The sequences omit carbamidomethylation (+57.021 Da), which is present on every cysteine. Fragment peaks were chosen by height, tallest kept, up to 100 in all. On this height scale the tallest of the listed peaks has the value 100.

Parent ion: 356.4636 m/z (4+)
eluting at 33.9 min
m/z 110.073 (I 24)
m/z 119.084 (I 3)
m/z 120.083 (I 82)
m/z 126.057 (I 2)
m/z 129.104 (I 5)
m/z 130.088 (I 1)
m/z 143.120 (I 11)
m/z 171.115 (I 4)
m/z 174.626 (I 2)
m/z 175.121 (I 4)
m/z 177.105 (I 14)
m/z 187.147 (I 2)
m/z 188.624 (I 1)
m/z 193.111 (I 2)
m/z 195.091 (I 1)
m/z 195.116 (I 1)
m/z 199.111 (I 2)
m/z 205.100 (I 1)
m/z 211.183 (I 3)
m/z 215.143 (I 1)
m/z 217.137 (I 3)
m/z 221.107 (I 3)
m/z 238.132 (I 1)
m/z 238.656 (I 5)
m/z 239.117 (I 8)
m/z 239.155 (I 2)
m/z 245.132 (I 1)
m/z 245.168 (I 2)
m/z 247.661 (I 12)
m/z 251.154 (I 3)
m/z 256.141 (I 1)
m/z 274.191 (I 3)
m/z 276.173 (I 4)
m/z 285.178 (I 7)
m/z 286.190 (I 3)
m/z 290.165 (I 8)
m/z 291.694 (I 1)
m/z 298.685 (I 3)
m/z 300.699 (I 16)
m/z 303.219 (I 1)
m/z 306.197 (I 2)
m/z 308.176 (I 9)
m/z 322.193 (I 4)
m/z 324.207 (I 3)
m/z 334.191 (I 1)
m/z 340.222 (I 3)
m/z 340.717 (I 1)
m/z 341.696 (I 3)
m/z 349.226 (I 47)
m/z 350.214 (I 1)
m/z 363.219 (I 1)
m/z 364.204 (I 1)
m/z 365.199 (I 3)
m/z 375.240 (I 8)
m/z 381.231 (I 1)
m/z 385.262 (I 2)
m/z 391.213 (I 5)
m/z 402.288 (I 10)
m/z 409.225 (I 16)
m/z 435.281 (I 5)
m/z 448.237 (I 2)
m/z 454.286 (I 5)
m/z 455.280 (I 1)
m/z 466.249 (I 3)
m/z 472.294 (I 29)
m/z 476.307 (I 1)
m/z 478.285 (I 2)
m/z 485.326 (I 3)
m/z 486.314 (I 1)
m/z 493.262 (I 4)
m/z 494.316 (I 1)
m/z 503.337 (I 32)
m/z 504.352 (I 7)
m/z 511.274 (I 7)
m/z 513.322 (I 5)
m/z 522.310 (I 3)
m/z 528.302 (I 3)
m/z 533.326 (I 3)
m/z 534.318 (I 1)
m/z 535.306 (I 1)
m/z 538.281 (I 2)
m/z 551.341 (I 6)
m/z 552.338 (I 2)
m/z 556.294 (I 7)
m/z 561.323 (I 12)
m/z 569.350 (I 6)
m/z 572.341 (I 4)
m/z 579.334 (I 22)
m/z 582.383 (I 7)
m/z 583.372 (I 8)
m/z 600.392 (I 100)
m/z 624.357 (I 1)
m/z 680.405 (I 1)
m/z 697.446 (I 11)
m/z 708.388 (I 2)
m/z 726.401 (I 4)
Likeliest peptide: GIHTLGFPPTVRK
Reliability: 0.99
Mods: none
Molecular formula: C66H107N19O16
Mass error: +7.7 ppm
Share of listed intensity explained: 71%
Bond coverage: 10 of 12
From protein: Stromelysin-1 (MMP3, P08254)
Location: 375-387
Species: Homo sapiens
Measured neutral mass: 1421.825 Da
Order not fixed by the main ion series: G1-I2, R12-K13
Ions assigned: 600.392: y5, 120.083: F immonium, 349.226: y6^2, 503.337: y4, 110.073: H immonium, 579.334: b6, 300.699: y5^2, 409.225: b4, 177.105: GF-CO internal, 561.323: b6-H2O, 143.120: a2, 697.446: y6, 402.288: y3, 308.176: b3, 239.117: HT internal, 582.383: y5-H2O, 551.341: a6, 454.286: PTVR internal, 391.213: b4-H2O, 129.104: y1-H2O, 726.401: b7, 171.115: b2, 251.154: IH internal, 217.137: FP-CO internal, 340.222: y6-H2O^2, 286.190: y2-NH3, 522.310: b5, 485.326: y4-H2O, 221.107: HT-H2O internal, 385.262: y3-NH3, 187.147: TL-CO internal, 708.388: b7-H2O, 199.111: PT internal, 486.314: y4-NH3, 215.143: TL internal, 195.116: PP internal, 205.100: GF internal, 130.088: y1-NH3, 340.717: y6-NH3^2, 291.694: y5-H2O^2, 245.132: FP internal, 381.231: a4, 303.219: y2, 494.316: a5

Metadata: The biological source of the sample is Homo sapiens. The peptides result from digestion with trypsin. Ions fragmented via HCD.